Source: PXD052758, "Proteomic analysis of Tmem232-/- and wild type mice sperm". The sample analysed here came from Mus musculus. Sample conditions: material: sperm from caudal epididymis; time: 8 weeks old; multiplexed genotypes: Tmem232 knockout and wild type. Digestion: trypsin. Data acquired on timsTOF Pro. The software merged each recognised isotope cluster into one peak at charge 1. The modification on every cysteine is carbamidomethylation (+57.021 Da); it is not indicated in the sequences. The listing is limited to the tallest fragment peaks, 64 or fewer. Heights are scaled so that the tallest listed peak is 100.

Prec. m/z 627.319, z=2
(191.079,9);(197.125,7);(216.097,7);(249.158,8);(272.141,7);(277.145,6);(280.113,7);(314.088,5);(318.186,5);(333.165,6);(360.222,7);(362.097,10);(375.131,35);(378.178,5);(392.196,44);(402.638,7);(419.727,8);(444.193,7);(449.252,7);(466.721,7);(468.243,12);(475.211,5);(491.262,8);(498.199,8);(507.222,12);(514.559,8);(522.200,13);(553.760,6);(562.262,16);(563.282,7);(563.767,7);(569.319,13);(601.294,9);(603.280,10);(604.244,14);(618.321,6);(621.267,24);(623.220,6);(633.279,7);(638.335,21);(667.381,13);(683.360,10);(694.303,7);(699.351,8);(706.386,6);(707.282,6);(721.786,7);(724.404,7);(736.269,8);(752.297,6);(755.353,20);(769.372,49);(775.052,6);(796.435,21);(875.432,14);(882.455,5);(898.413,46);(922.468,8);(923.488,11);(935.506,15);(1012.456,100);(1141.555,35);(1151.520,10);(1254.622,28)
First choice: LKNEMFVMGGK - 0.99
Theoretical neutral mass: 1252.6308 Da | Protein match: Dynein axonemal heavy chain 17 (Dnah17, Q69Z23)
Assignments:
392.196,y4
491.262,y5 +V
638.335,y6 +F
769.372,y7 +M
898.413,y8 +E
1012.456,y9 +N
562.262,y10-NH3++
468.243,b4-NH3
618.321,parent-H2O++
375.131,int. NEM
507.222,int. EMFV
522.200,int. NEMF